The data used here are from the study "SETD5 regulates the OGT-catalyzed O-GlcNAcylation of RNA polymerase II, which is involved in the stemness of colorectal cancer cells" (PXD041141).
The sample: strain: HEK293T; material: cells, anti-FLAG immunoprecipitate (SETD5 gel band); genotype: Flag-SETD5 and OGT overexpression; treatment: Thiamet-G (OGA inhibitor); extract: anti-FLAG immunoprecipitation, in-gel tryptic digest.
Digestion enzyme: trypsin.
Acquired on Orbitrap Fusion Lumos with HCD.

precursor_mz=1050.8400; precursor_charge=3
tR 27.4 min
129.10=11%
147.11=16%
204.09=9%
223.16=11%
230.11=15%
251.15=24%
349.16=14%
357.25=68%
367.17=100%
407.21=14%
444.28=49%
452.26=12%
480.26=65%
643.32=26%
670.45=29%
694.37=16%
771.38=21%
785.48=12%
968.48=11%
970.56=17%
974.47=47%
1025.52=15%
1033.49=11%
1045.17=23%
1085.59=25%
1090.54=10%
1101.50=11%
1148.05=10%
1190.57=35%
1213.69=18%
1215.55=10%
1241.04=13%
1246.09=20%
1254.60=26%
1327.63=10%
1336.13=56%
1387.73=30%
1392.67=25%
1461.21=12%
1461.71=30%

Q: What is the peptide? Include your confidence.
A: TQHLYQSNENSSSSSIC[Propionamide]KDNADLLSPLK [0.90]

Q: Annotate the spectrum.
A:
367.17 → b3
357.25 → y3
480.26 → b4
1336.13 → y24++
444.28 → y4
974.47 → y26+++
1190.57 → y22++
1387.73 → y12
1461.71 → y26++ isotope
670.45 → y6
643.32 → b5
1254.60 → y23++
1085.59 → y10
1392.67 → y25++
251.15 → internal-HL
1045.17 → p-NH3+++
771.38 → b6
1246.09 → y23-NH3++
1213.69 → y11
970.56 → y9
147.11 → y1
694.37 → y12++
230.11 → b2
1025.52 → y19++
349.16 → b3-H2O
1241.04 → b22++
1461.21 → y26++
452.26 → a4
785.48 → y7
129.10 → y1-H2O
1101.50 → b9
223.16 → internal-HL-CO
1215.55 → b10
1327.63 → y24-NH3++